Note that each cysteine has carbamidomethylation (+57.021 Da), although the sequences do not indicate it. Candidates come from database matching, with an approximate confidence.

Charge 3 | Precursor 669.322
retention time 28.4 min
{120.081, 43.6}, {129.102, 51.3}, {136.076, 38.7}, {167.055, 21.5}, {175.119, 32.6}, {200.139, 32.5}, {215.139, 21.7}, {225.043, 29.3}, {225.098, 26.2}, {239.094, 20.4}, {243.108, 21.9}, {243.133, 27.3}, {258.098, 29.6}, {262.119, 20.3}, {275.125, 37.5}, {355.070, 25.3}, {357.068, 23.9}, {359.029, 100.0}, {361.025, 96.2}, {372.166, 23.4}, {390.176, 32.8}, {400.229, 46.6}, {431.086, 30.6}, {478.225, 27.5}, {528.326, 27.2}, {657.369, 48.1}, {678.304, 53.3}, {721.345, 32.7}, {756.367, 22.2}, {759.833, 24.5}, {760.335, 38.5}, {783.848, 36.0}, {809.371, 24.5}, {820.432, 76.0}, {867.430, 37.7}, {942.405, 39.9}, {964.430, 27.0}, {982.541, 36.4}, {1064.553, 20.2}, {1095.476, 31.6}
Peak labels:
- 175.119: y1 +R
- 400.229: y3 +PQ
- 528.326: y4 +K
- 657.369: y5 +E
- 820.432: y6 +Y
- 1064.553: y8 +PF
- 262.119: b2 +FN
- 942.405: b8
- 120.081: imm(F)
- 136.076: imm(Y)
Proposed peptide: FNSVHENNPFYEKPQR (high)
Mods: none | Molecular formula: C90H128N26O27 | Cleavages seen: 7 of 15 | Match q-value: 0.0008 | Stretches of unproven order: F1-N2, S3-N8, P9-F10, P14-Q15

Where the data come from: Proteolytic enzyme: trypsin. Source instrument: Orbitrap Fusion.